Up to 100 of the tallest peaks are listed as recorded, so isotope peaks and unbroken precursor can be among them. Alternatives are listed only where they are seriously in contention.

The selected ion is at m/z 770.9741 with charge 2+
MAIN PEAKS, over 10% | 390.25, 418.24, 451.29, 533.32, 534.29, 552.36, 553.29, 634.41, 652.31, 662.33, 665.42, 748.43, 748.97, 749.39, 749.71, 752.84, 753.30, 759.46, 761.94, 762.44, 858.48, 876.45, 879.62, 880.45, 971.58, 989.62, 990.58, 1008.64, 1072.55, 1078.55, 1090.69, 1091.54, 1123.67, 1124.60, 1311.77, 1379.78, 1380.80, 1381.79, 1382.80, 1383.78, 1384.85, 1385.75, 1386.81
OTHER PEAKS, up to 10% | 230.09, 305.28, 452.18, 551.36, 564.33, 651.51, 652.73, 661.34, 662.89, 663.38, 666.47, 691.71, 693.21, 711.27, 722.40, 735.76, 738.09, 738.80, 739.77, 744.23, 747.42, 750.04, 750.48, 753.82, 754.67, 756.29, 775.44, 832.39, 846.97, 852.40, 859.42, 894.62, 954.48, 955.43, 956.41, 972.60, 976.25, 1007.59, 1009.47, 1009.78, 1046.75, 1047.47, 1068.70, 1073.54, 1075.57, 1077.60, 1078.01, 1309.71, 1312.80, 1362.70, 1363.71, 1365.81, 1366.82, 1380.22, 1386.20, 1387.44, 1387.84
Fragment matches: {"451.29": "y1 +K(+304.21)", "564.33": "y2 +I", "665.42": "y3 +T", "879.62": "y5 +TL", "1008.64": "y6 +E", "1123.67": "y7 +D", "418.24": "b1 +(+304.21)-I", "533.32": "b2 +D", "662.33": "b3 +E", "876.45": "b5 +TL", "1090.69": "b7 +TI", "858.48": "b5-H2O", "1072.55": "b7-H2O", "390.25": "a1", "634.41": "a3", "761.94": "p-H2O++", "452.18": "y1 M+1", "534.29": "b2 M+1", "666.47": "y3 M+1", "859.42": "b5-H2O M+1", "880.45": "y5 M+1", "1009.47": "y6 M+1", "1073.54": "b7-H2O M+1", "1091.54": "b7 M+1", "1124.60": "y7 M+1"}
Ranked matches:
#1 (+304.21)-IDETLTIK(+304.21) | 0.80
#2 (+304.21)-IDETLITK(+304.21) | 0.20
Two adjacent residues could be the other way round.

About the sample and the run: Sample organism: Homo sapiens. The sample: strain: Ramos; material: cells; extract: streptavidin enrichment of probe-labelled proteins (protein-directed ABPP); method: TMT multiplex, MS3, Orbitrap; multiplexed conditions: DMSO or competitors FWG-1A, FWG-1B, FWG-2A, FWG-2B (50 µM, 3 h) followed by alkyne probes FWG-3A, FWG-3B, FWG-4A, FWG-4B (10 µM, 1 h); fraction: 07. Digestion of the proteins employed trypsin. For these spectra the fragmentation method was CID. Fragment m/z values are accurate only to about 0.5.